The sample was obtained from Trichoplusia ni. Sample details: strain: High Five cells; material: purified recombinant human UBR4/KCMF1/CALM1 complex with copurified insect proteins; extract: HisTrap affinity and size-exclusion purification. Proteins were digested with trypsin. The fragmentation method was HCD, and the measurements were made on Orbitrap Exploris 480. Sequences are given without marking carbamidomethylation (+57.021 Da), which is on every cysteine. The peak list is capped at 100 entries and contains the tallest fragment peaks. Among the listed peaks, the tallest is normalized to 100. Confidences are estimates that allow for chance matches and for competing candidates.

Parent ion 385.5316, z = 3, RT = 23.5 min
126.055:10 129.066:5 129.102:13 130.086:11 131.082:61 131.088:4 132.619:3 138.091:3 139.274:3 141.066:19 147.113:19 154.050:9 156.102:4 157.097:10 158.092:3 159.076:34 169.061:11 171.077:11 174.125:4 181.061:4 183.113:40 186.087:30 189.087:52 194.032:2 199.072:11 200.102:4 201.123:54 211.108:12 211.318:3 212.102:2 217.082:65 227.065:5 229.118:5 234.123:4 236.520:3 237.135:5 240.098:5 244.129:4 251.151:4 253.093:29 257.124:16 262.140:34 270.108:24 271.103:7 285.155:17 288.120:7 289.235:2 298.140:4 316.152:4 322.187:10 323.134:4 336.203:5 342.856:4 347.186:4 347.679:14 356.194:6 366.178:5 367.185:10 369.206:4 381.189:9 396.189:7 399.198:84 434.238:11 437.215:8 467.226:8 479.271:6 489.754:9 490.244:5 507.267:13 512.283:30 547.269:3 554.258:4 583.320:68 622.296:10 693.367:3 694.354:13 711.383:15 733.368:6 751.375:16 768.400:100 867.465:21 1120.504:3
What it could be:
1. ASEVGQAIHDK: 99%
Elemental formula: C48H79N15O18
Matched intensity: 81%
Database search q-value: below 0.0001
Protein: Ankyrin-1-like isoform X1 (LOC113497879, A0A7E5VYS0)
Protein positions: 2032-2042
Measured neutral mass: 1153.573 Da
Ions assigned: y(7) = 768.400, y(3) = 399.198, y(5) = 583.320, internal SE = 217.082, a(2) = 131.082, internal EV-CO = 201.123, internal SE-CO = 189.087, y(2) = 262.140, b(2) = 159.076, internal GQ = 186.087, y(4) = 512.283, internal HD = 253.093, b(3)-H2O = 270.108, y(8) = 867.465, b(2)-H2O = 141.066, y(1) = 147.113, internal VGQ = 285.155, y(7)-NH3 = 751.375, internal GQA = 257.124, y(6) = 711.383, y(6)-NH3++ = 347.679, y(6)-NH3 = 694.354, y(1)-H2O = 129.102, internal EV-H2O = 211.108, y(1)-NH3 = 130.086, internal SE-H2O = 199.072, y(8)++ = 434.238, internal AIH = 322.187, internal VG = 157.097, y(9)-H2O++ = 489.754, y(3)-H2O = 381.189, internal AIHD = 437.215, b(3) = 288.120, y(6)++ = 356.194, internal IHD = 366.178, internal EV = 229.118, y(9)-NH3++ = 490.244, y(2)-H2O = 244.129, internal SEV = 316.152, internal IH = 251.151, b(6)-H2O = 554.258, y(6)-H2O++ = 347.186, y(3)++ = 200.102, internal SEV-H2O = 298.140, y(6)-H2O = 693.367, internal GQ-CO = 158.092